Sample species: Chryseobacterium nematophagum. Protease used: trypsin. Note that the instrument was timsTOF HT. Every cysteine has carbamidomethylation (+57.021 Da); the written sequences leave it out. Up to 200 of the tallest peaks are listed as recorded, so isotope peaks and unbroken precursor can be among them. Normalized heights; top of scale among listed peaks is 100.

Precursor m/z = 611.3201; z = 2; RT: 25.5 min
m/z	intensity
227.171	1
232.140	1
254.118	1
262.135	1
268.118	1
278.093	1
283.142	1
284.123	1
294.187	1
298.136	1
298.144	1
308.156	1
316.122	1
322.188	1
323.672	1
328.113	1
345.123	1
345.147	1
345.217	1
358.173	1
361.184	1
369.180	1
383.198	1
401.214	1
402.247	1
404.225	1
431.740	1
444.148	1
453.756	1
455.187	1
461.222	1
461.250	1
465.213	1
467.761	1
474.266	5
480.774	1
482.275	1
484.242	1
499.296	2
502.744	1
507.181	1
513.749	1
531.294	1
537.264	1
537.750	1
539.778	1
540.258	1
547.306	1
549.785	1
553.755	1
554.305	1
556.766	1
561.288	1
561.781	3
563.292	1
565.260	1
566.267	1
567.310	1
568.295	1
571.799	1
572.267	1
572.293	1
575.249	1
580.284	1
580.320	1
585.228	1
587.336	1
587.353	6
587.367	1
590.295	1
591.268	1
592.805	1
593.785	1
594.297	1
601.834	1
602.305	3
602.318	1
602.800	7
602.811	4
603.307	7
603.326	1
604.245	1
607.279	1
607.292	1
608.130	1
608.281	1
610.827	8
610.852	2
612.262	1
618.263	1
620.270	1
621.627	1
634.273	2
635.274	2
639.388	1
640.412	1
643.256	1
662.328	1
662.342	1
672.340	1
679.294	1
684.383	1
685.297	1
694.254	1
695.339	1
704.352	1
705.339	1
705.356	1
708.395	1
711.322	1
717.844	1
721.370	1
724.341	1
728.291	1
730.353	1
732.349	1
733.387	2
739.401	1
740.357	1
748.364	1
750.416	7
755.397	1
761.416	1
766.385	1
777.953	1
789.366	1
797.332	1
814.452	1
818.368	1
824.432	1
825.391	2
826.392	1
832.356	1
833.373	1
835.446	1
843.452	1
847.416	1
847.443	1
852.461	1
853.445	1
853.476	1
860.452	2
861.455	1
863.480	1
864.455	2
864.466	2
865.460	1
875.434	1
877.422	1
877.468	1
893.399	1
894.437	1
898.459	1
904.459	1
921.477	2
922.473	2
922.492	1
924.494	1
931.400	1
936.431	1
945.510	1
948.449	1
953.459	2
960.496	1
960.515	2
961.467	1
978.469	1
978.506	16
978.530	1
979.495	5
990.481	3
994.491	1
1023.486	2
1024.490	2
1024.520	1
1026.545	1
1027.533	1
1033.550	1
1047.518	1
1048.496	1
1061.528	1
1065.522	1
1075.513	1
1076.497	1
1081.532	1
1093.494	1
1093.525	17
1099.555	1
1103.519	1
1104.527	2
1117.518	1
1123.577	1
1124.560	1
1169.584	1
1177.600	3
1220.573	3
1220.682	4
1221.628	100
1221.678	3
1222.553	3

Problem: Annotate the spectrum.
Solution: 232.140: y2 +GR, 361.184: y3 +E, 474.266: y4 +L, 587.353: y5 +L, 750.416: y6 +Y, 864.455: y7 +N, 921.477: y8 +G, 461.250: y8 2+, 978.506: y9 +G, 1093.525: y10 +D, 358.173: b4, 748.364: b7 +NYL, 990.481: b9 +LE, 1047.518: b10 +G, 733.387: y6-NH3, 847.443: y7-NH3, 904.459: y8-NH3, 960.496: y9-H2O, 961.467: y9-NH3, 1075.513: y10-H2O, 1076.497: y10-NH3, 283.142: b3-H2O, 284.123: b3-NH3, 455.187: b5-NH3, 730.353: b7-H2O, 602.305: parent-H2O 2+, 602.800: parent-NH3 2+, 1221.628: parent, 865.460: y7 isotope, 922.473: y8 isotope

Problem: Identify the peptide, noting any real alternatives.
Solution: KDGGNYLLEGR
Conf.: confident, 99%

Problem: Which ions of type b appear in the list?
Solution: b4, b7, b9 and b10.